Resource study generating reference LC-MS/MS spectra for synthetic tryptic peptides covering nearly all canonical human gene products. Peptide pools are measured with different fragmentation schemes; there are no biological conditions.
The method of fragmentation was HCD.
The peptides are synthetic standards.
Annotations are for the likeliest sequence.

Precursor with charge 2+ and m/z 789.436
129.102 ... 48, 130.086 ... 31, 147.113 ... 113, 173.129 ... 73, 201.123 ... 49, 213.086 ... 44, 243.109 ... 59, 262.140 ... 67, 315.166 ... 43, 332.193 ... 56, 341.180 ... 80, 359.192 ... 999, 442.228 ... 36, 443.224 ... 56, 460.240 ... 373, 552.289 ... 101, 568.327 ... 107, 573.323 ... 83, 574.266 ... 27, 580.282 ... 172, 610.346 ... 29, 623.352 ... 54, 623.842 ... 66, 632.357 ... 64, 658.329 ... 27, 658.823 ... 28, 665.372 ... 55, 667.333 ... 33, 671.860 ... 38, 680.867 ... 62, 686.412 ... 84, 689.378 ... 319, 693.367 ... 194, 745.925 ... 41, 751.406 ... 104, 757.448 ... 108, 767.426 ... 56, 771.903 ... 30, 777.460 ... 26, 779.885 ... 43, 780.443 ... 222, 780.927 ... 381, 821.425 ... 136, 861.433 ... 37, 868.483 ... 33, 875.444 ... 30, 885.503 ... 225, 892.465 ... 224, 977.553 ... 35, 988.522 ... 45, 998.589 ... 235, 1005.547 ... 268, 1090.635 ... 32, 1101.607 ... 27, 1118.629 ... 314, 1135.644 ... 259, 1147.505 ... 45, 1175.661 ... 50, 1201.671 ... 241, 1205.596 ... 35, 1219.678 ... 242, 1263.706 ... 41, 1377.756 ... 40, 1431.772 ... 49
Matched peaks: 129.10 is y1-H2O+; 130.09 is y1-NH3+; 147.11 is y1+; 173.13 is a2+; 201.12 is b2+; 213.09 is internal PD; 243.11 is internal NQ; 262.14 is y2+; 315.17 is b3+; 341.18 is y3-H2O+; 359.19 is y3+; 442.23 is y4-H2O+; 443.22 is b4+; 460.24 is y4+; 552.29 is a5+; 568.33 is y10++; 573.32 is y5+; 580.28 is b5+; 610.35 is b11++; 623.35 is y11-H2O++; 623.84 is y11-NH3++; 632.36 is y11++; 665.37 is a6+; 680.87 is y12-NH3++; 686.41 is y6+; 689.38 is y12++; 693.37 is b6+; 745.93 is y13++; 757.45 is y7+; 780.93 is p-NH3++; 821.43 is b7+; 868.48 is y8-NH3+; 875.44 is b8-NH3+; 885.50 is y8+; 892.47 is b8+; 977.55 is a9+; 988.52 is b9-NH3+; 998.59 is y9+; 1005.55 is b9+; 1090.64 is a10+; 1101.61 is b10-NH3+; 1118.63 is b10+; 1135.64 is y10+; 1201.67 is b11-H2O+; 1219.68 is b11+; 1263.71 is y11+; 1377.76 is y12+; 1431.77 is b13+
First choice: SLNQHLQALLTPDK (very strong)
Mods: none
Elemental formula: C69H116N20O22
Calculated mass: 1576.8573 Da
Share of listed intensity explained: 88%
Backbone bonds with an ion: 13 of 13
Residues the ladder does not order: none